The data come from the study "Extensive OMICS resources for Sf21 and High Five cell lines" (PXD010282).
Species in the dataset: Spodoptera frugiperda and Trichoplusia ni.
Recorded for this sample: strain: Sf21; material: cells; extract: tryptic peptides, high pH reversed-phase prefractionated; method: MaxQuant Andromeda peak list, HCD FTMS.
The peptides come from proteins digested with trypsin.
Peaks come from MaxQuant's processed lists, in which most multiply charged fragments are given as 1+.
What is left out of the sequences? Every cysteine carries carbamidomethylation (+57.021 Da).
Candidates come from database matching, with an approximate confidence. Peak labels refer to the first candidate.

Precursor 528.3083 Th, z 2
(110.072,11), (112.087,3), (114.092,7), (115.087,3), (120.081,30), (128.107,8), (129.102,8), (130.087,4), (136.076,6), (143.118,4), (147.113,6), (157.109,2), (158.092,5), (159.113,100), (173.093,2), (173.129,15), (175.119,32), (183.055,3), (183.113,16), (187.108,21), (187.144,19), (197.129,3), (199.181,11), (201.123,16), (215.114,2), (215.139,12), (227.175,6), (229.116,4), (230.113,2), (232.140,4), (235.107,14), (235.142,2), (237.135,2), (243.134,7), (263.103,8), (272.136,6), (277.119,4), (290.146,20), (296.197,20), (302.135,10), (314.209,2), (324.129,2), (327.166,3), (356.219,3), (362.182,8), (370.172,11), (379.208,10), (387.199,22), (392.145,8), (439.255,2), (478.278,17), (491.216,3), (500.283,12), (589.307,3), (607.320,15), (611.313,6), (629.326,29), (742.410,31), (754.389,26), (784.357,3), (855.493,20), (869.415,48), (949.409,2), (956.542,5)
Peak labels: 175.119: y1 +R, 290.146: y2 +N[Deamidated], 387.199: y3 +P, 500.283: y4 +L, 629.326: y5 +E, 742.410: y6 +L, 855.493: y7 +L, 956.542: y8 +T, 201.123: b2 +VT, 314.209: b3 +L, 157.109: y1-H2O, 158.092: y1-NH3, 272.136: y2-H2O, 370.172: y3-NH3, 611.313: y5-H2O, 183.113: b2-H2O, 296.197: b3-H2O, 173.129: a2, 356.219: LLE internal, 112.087: immonium R-NH3
Best candidate: VTLLELPN[Deamidated]R
Certainty: 0.95
Alternative assignments: none found
Elemental formula: C47H82N12O15; Precursor error: -0.2 ppm; Share of listed intensity explained: 37%; Observed mass: 1054.602 Da